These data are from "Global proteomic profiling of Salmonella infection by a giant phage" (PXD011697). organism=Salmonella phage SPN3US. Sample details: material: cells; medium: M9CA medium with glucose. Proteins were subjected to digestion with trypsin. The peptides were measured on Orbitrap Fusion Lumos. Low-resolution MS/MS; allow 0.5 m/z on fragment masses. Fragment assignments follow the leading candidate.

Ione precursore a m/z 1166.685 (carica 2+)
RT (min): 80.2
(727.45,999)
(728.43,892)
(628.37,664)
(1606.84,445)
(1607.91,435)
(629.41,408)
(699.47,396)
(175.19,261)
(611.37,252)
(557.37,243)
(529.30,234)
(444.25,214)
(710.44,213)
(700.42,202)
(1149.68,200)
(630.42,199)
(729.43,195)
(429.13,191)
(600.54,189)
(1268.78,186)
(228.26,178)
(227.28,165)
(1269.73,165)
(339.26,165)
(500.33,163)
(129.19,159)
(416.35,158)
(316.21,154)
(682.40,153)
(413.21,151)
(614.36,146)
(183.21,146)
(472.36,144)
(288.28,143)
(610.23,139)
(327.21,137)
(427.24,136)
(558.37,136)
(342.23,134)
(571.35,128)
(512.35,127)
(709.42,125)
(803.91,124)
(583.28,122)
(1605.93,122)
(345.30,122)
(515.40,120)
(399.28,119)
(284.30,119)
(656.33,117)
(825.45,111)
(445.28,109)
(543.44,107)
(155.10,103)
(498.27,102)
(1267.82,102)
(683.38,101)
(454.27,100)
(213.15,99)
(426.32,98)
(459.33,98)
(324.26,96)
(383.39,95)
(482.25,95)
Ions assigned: y1 +R 175.19; y4 +ILA 472.36; y5 +V 571.35; y6 +E 700.42; y11 1267.82; y14 +PLQ 1605.93; b3 +KSE 345.30; b4 +V 444.25; b5 +L 557.37; b6 +A 628.37; b7 +V 727.45; y3-17 342.23; y4-18 454.27; y6-18 682.40; b3-18 327.21; b4-18 426.32; b4-17 427.24; b6-17 611.37; b7-18 709.42; b7-17 710.44; a4 416.35; a5 529.30; a7 699.47
Best hit: KSEVLAVPLQPTLQQEVILAR (high, 99%)
Elemental formula: C105H182N28O31; Bond coverage: 10 of 20; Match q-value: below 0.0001